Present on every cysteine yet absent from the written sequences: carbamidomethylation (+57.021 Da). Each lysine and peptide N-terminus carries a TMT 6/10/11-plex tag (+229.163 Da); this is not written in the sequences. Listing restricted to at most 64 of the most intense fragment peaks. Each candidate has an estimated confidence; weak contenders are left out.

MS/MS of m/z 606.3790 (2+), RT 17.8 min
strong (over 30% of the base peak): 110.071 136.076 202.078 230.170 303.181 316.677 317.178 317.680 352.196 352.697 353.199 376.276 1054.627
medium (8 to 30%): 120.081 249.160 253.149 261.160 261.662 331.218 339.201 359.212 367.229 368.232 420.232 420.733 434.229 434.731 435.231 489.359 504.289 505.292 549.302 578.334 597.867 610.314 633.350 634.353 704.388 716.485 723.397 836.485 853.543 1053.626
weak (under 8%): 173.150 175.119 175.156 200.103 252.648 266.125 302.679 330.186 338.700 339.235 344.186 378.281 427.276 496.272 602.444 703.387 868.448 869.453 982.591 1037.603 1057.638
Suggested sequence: EHGGIIK
Assignment confidence: probable
Error: -0.4 ppm
Matched intensity: 26%
Bonds covered: 5 of 6
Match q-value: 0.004
Neutral mass: 1210.743 Da
Peptide ends: one end was not made by the enzyme
Stretches of unproven order: none
Assignments: y1 +K = 376.276 | y2 +I = 489.359 | y3 +I = 602.444 | y5 +GG = 716.485 | y6 +H = 853.543 | y6++ = 427.276 | b1 +E = 359.212 | b2 +H = 496.272 | b4 +GG = 610.314 | b5 +I = 723.397 | b6 +I = 836.485 | b5-H2O++ = 353.199 | a1 = 331.218 | p-NH3++ = 597.867 | H immonium = 110.071 | intact tag = 230.170

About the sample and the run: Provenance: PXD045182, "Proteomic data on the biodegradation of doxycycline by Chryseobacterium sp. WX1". The analysed material came from Chryseobacterium sp. P567. Experimental condition: strain: WX1; material: cells; time: 24 h; medium: doxycycline degradation medium. For digestion, trypsin was used. Instrument: Orbitrap Exploris 480; fragmentation: HCD.